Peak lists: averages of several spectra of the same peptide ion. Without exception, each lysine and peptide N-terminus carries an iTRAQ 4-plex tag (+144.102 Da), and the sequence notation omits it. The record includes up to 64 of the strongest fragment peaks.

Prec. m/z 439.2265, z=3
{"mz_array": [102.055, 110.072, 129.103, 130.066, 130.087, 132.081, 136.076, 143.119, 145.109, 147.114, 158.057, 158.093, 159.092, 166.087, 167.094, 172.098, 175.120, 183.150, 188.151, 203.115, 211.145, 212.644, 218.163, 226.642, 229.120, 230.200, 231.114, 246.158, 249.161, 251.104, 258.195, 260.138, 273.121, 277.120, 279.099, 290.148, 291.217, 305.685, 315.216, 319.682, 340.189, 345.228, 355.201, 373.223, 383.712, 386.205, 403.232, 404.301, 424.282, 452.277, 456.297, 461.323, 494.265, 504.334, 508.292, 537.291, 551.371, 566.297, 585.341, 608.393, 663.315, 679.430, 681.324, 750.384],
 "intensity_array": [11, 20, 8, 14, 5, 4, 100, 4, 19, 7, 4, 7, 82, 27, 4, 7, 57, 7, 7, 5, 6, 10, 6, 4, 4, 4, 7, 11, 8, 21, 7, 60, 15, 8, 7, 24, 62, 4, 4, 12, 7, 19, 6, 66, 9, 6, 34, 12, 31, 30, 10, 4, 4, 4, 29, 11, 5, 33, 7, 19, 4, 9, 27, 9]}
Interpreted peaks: 175.120 = y1+, 290.148 = y2+, 403.232 = y3+, 566.297 = y4+, 681.324 = y5+, 260.138 = b1+, 373.223 = b2+, 750.384 = b5+, 158.093 = y1-NH3+, 273.121 = y2-NH3+, 386.205 = y3-NH3+, 663.315 = y5-H2O+, 345.228 = a2+, 508.292 = a3+, 229.120 = internal-LD, 251.104 = internal-DY-CO, 279.099 = internal-DY, 136.076 = Y immonium, 145.109 = whole tag
Candidates, best first:
1. DIYVDYLDR 99%
Mods: only the fixed ones | Calculated monoisotopic mass: 1314.6578 Da | Matched intensity: 50% | Cleavages seen: 7 of 8 | Stretches of unproven order: Y3-V4

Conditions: Taxonomy: Plasmodium falciparum. Peptide fragmentation: HCD.